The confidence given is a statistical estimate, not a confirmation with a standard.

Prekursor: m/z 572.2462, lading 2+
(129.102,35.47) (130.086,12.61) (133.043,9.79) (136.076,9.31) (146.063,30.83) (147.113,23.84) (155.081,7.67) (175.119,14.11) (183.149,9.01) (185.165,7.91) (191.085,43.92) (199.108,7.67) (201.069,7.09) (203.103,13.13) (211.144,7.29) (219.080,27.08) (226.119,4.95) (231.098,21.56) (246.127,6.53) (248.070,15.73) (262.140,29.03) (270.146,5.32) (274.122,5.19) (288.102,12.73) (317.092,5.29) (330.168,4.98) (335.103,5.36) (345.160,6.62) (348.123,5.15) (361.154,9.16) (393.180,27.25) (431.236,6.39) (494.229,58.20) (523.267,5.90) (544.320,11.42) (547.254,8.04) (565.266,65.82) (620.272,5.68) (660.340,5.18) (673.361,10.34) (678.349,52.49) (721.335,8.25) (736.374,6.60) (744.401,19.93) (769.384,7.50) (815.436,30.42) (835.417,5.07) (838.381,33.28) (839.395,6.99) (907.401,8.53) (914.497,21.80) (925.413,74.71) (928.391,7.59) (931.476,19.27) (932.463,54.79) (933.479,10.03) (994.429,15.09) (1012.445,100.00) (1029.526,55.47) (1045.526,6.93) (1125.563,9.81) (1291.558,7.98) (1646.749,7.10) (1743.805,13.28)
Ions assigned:
- 129.102: y1-H2O
- 130.086: y1-NH3
- 133.043: immonium C(cam)
- 147.113: y1
- 191.085: a2
- 201.069: b2-H2O
- 219.080: b2
- 246.127: int C(cam)L-CO
- 248.070: int SC(cam)
- 262.140: y2
- 274.122: int C(cam)L
- 288.102: b3-H2O
- 317.092: int SSC(cam)-H2O
- 335.103: int SSC(cam)
- 345.160: int C(cam)LA
- 348.123: int TMD
- 361.154: int SC(cam)L
- 393.180: y3
- 494.229: y4
- 547.254: y5-H2O
- 565.266: y5
- 660.340: y6-H2O
- 678.349: y6
- 838.381: y7
- 907.401: y8-H2O
- 925.413: y8
- 994.429: y9-H2O
- 1012.445: y9
Match: MSSC(cam)LATMDK 0.99
Modified residues: carbamidomethylation on C4
Calculated monoisotopic mass: 1142.4770 Da
Precursor mass error: +0.7 ppm
Intensity explained: 60%
Protein: Fatty acid synthase (g.38089, A0A1B6G8I5)
Protein positions: 12-21
Observed mass: 1142.478 Da
Stretches of unproven order: none
Likely also present: TEVAAEIGAQR (2+, m/z 572.80): y1 175.119, b2 231.098, b3 330.168, y4 431.236, y5 544.320, y6 673.361, y7 744.401, y8 815.436

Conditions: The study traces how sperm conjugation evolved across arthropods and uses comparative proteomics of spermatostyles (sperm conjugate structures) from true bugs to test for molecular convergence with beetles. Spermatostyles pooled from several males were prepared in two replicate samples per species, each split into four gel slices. Sample conditions: organism: Cuerna striata; material: spermatostyles (pooled from several males); extract: SDS-PAGE gel slice, in-gel tryptic digest; fraction: gel slice 2. enzyme=trypsin. The instrument in this experiment was Orbitrap Fusion Lumos.